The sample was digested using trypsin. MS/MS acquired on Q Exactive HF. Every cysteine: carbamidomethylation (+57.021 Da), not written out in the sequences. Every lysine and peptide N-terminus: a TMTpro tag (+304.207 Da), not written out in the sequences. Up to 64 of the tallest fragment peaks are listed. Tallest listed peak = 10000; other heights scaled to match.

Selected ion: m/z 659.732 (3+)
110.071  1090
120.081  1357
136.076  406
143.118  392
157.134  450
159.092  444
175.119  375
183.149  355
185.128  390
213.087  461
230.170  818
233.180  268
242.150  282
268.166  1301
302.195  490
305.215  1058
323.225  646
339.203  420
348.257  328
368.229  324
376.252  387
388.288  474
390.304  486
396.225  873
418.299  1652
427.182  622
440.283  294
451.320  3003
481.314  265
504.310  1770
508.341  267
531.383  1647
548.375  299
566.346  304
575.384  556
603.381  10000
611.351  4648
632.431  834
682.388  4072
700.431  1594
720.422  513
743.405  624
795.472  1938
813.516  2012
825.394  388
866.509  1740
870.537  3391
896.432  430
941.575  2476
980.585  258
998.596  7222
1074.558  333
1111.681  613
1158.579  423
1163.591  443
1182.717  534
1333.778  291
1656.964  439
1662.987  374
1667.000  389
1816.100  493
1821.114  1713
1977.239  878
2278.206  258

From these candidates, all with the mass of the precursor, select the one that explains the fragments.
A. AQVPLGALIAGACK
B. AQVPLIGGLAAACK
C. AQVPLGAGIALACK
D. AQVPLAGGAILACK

C, peptide AQVPLGAGIALACK. b and y ion matches: 10 for A, 8 for B, 15 for C and 12 for D.

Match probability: 0.99
Peak assignments: 451.320 [y1+], 611.351 [y2+], 682.388 [y3+], 795.472 [y4+], 866.509 [y5+], 376.252 [b1+], 504.310 [b2+], 603.381 [b3+], 700.431 [b4+], 813.516 [b5+], 870.537 [b6+], 941.575 [b7+], 998.596 [b8+], 1111.681 [b9+], 1182.717 [b10+], 980.585 [b8-H2O+], 348.257 [a1+], 575.384 [a3+], 157.134 [int(IA-CO)], 185.128 [int(IA)], 242.150 [int(LGA)], 268.166 [int(PLG)], 339.203 [int(PLGA)], 396.225 [int(PLGAG)], 305.215 [intact tag]